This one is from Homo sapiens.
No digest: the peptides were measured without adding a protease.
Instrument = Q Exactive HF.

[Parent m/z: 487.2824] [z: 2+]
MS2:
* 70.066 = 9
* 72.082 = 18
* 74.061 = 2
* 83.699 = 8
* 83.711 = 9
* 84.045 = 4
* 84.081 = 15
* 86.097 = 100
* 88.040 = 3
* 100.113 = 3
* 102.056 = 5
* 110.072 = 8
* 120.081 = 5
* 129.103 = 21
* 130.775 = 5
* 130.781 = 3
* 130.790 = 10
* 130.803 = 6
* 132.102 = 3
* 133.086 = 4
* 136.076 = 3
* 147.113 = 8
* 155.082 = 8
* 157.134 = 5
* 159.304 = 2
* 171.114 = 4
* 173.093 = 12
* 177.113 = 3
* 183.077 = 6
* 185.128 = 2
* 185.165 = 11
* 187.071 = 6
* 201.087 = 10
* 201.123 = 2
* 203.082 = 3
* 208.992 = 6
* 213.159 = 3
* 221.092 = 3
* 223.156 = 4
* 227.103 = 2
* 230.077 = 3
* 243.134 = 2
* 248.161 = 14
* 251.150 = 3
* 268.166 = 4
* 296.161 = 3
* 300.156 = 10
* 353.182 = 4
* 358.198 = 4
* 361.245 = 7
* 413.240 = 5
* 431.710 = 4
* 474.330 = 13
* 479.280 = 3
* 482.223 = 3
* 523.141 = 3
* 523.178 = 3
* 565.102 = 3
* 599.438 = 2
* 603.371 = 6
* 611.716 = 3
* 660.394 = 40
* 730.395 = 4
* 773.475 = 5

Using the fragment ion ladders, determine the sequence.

With m/z 487.2824 and charge 2+, the precursor has a neutral mass of 972.550 Da.

y ladder, read from the C-terminal end, beginning with water plus a proton (19.018):
y1 147.113: +128.095 = K
y2 248.161: +101.048 = T
y3 361.245: +113.084 = L/I
y4 474.330: +113.085 = L/I
y5 603.371: +129.041 = E
y6 660.394: +57.023 = G
y7 773.475: +113.081 = L/I
How far from the last y ion to MH+? 200.08 = a gap that could be A + E

From these steps alone: [200.08 Da]LGELLTK. L is written for L/I.

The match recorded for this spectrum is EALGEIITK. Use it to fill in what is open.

EA weighs 200.080, for the gap of 200.08.
The whole peptide comes to 972.549 Da, against 972.550 measured.

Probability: 99%
What each peak is: y1 147.113, y2 248.161, y3 361.245, y4 474.330, y5 603.371, y6 660.394, y7 773.475, b2 201.087, y1-H2O 129.103, b2-H2O 183.077, b3-H2O 296.161, b4-H2O 353.182, b5-H2O 482.223, a1 102.056, a2 173.093, internal AL-CO 157.134, internal LG 171.114, internal AL 185.128, internal GE 187.071, internal EI 243.134, internal LGE 300.156, internal LGEI 413.240, immonium T 74.061, immonium E-H2O 84.045, immonium K-NH3 84.081, immonium L/I 86.097